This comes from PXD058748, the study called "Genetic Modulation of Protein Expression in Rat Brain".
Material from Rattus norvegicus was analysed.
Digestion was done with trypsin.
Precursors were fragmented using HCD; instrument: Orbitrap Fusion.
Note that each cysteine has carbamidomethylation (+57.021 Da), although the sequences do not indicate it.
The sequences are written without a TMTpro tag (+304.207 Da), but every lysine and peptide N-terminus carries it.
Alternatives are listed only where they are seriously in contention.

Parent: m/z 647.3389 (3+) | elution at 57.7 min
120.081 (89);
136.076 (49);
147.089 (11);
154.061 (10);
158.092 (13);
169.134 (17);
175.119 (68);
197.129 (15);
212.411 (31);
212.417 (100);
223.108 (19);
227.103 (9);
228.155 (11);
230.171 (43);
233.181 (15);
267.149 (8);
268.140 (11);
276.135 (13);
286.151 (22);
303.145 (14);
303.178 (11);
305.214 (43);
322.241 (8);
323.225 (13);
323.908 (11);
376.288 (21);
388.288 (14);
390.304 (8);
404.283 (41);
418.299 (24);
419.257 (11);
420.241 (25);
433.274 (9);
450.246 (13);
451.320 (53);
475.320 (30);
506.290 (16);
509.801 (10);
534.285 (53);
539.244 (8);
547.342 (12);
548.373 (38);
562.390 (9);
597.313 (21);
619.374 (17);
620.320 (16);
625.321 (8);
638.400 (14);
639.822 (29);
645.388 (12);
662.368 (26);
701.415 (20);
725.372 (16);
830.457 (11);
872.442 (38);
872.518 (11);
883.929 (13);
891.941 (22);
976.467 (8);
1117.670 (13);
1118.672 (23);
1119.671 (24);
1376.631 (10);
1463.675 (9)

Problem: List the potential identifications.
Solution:
* LEDSYRFQFFQR (firm)

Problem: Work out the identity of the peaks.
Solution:
y1: 175.119
y2: 303.178
y3: 450.246
y4: 597.313
y5: 725.372
y6: 872.442
y9++: 639.822
b1: 418.299
b2: 547.342
b3: 662.368
y1-NH3: 158.092
y2-NH3: 286.151
y10-NH3: 1376.631
a1: 390.304
imm F: 120.081
imm Y: 136.076
cleaved tag: 305.214

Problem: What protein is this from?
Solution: Spectrin alpha chain, non-erythrocytic 1 (Sptan1, P16086), residues 40 to 51 (other genes whose proteins hold it: 2).

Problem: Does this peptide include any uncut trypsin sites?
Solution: Yes: after R6 (1 in all).